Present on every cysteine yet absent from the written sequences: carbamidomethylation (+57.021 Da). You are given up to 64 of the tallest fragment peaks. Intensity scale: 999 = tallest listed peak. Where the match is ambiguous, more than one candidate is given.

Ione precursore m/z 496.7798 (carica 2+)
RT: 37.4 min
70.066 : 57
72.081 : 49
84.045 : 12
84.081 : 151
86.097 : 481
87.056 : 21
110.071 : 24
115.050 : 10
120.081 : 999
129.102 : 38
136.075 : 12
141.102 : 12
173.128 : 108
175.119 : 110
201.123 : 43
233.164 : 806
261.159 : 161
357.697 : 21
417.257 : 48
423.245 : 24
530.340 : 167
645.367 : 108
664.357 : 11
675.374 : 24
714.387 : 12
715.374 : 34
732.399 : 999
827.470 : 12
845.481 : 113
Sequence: FLSDLK(+114.04)R, almost certain
PTMs: a diglycine remnant of ubiquitin on K6; Formula: C44H73N13O13; Calculated monoisotopic mass: 991.5451 Da; Explained intensity: 91%; Bond coverage: 6 of 6; Order not fixed by the main ion series: none
Assigned peaks: y1 (175.119), y2 (417.257), y3 (530.340), y4 (645.367), y5 (732.399), y6 (845.481), y6(2+) (423.245), b2 (261.159), y5-18 (714.387), y5-17 (715.374), y5-18(2+) (357.697), y6-18 (827.470), a2 (233.164), int LS-28 (173.128), int LS (201.123), Imm-L/I (86.097), Imm-F (120.081)

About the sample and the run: Sample: Mus musculus. The study profiles protein ubiquitination in mouse macrophages polarized by different stimuli. Macrophages treated with PBS (control), LPS (pro-inflammatory) or IL-4 (alternative stimulation) were subjected to ubiquitin-remnant (K-ε-GG) peptide enrichment and label-free LC-MS/MS, one run per condition. Proteins were cut into peptides with trypsin. Tandem mass spectra were obtained on Q Exactive by means of HCD fragmentation.